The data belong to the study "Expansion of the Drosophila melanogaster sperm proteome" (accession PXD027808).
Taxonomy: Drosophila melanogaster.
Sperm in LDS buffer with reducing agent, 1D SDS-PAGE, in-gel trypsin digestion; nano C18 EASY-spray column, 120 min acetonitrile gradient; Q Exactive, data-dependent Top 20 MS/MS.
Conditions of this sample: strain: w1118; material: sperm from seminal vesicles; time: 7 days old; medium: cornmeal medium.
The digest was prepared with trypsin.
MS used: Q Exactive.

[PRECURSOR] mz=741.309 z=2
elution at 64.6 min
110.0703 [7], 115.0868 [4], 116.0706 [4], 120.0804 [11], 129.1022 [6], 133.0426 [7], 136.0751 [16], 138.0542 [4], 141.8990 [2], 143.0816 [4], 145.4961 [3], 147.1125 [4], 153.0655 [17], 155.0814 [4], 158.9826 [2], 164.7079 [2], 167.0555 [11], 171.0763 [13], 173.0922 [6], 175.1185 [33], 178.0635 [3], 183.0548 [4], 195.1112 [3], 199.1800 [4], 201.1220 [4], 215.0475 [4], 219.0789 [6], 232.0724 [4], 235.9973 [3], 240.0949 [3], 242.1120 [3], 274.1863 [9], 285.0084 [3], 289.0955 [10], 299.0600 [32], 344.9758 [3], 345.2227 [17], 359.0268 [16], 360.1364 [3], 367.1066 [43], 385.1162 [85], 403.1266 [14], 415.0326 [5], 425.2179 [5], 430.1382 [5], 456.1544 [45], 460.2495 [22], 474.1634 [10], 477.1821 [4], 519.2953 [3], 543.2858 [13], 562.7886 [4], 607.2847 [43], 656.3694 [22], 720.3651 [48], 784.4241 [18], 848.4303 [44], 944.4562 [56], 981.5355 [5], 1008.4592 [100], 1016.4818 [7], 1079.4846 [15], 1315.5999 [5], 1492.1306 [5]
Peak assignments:
immonium C(cam): 133.04
TA-H2O internal: 155.08
TA internal: 173.09
y1: 175.12
b2: 215.05
AC[Carbamidomethyl] internal: 232.07
y2: 274.19
C[Carbamidomethyl]Q internal: 289.10
y3: 345.22
b4-H2O: 385.12
b4: 403.13
b5-H2O: 456.15
y4: 460.25
b5: 474.16
y5-CH4SO: 543.29
y5: 607.28
y6-CH4SO: 656.37
y6: 720.37
y7-CH4SO: 784.42
y7: 848.43
y8-CH4SO: 944.46
y8: 1008.46
y9: 1079.48
Best candidate: C[Pyro-carbamidomethyl]ASTAC[Carbamidomethyl]QIM[Oxidation]DAVR
P(correct): 75%
Precursor neutral mass: 1480.603 Da